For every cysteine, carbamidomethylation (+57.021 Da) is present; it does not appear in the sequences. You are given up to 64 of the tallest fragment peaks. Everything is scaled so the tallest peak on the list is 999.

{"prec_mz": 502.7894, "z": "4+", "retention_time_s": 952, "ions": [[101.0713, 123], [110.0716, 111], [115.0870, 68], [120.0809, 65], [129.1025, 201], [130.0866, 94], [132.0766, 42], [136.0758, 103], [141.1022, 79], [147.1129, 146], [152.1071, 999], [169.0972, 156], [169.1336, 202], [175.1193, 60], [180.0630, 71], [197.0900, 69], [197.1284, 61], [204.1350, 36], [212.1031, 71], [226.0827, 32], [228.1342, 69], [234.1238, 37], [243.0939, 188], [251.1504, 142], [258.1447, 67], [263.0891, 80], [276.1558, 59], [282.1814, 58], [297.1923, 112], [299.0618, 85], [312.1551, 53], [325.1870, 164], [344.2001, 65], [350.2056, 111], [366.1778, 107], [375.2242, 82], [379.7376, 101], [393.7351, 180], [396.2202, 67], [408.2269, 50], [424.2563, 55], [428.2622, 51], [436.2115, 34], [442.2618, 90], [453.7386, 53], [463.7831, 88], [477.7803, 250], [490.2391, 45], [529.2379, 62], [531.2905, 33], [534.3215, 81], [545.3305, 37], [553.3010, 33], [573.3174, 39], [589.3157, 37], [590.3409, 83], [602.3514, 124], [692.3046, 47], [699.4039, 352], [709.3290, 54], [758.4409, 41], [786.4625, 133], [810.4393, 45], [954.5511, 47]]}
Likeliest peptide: K[Crotonyl]HQKPVPALNQPGGIVEK
Confidence: possible, 60%
Runners-up: KHQK[Crotonyl]PVPALNQPGGIVEK [possible, 40%]
Same sequence; the site is what is uncertain.
Source protein: Large ribosomal subunit protein uL24 (rplX, P60625) | Protein's organism: Escherichia coli | Observed mass: 2007.128 Da
Peak labels (first sequence):
immonium Q	101.07
immonium H	110.07
y1-H2O	129.10
y1-NH3	130.09
y1	147.11
a1	169.13
internal PGG	212.10
internal GGI	228.13
y2-H2O	258.14
y2	276.16
internal PAL	282.18
internal PGGI	325.19
b5^2	344.20
y7^2	350.21
y3	375.22
b6^2	393.74
internal PGGIV	424.26
b7^2	442.26
b8^2	477.78
b9^2	534.32
y5	545.33
internal PGGIVE	553.30
b4-NH3	573.32
b4	590.34
y6	602.35
y7	699.40
b6	786.46
y8-NH3	810.44
b8	954.55

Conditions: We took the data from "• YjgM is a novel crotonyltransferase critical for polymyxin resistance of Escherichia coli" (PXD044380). In terms of species, the sample is from Escherichia coli. Sample details: material: whole-cell protein; genotype: wild type; extract: crotonyl-lysine peptide enrichment. The enzyme used for digestion was trypsin. Acquisition details: instrument Q Exactive, fragmentation HCD.